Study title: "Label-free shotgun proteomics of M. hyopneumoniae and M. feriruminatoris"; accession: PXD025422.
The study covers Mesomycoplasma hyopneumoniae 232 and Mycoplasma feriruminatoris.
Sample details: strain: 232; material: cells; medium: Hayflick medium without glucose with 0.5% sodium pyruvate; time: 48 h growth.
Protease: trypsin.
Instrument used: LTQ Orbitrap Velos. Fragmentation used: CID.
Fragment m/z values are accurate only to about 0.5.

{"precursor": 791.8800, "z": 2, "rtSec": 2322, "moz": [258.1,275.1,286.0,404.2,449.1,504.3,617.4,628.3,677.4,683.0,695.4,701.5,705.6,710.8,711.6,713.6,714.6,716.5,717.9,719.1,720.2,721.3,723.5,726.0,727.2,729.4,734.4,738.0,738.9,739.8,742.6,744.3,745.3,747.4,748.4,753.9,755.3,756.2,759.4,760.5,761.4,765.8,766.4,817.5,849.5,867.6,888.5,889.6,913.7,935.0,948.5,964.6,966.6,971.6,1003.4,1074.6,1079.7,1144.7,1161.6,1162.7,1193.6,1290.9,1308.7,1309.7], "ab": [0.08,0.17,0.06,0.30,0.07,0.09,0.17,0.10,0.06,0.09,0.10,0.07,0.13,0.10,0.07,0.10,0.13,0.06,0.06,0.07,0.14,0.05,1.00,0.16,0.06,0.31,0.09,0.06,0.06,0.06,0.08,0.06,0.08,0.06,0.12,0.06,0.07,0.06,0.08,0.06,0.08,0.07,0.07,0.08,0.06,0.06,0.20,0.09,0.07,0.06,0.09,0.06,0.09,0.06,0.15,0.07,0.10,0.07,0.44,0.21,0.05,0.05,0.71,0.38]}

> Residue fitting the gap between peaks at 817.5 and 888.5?
A gap of 71.0 fits alanine (A), residue mass 71.0.

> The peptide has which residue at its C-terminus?
Lysine, K.

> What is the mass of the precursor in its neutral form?
Multiplying (m/z − 1.00728) by 2 gives a neutral mass of 1581.745 Da.

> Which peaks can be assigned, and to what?
258.1 -> y2-H2O or b2-NH3 | 275.1 -> b2 | 404.2 -> b3-H2O | 504.3 -> y4 | 617.4 -> y5 | 677.4 -> b6-H2O | 695.4 -> b6 | 714.6 -> y13-H2O++ | 716.5 -> y6 | 723.5 -> y13++ | 748.4 -> b7-H2O | 766.4 -> b7 | 817.5 -> y7 | 849.5 -> b8-H2O | 867.6 -> b8 | 888.5 -> y8 | 889.6 -> y8 13C | 948.5 -> b9-H2O | 966.6 -> b9 | 1003.4 -> y9 | 1074.6 -> y10 | 1079.7 -> b10 | 1144.7 -> y11-NH3 | 1161.6 -> y11 | 1162.7 -> y11 13C | 1193.6 -> b11 | 1308.7 -> y12 | 1309.7 -> y12 13C

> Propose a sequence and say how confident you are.
1. HHFSADATVLNNEK, probability 90%

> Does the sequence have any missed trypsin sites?
No missed sites.

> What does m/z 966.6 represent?
m/z 966.6, ion b9, the first 9 residues (HHFSADATV), charge 1+.

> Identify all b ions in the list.
b2, b6, b7, b8, b9, b10 and b11.

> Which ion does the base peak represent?
The peak at m/z 723.5 is the ion y13++, which here means the last 13 residues (HFSADATVLNNEK), charge 2+.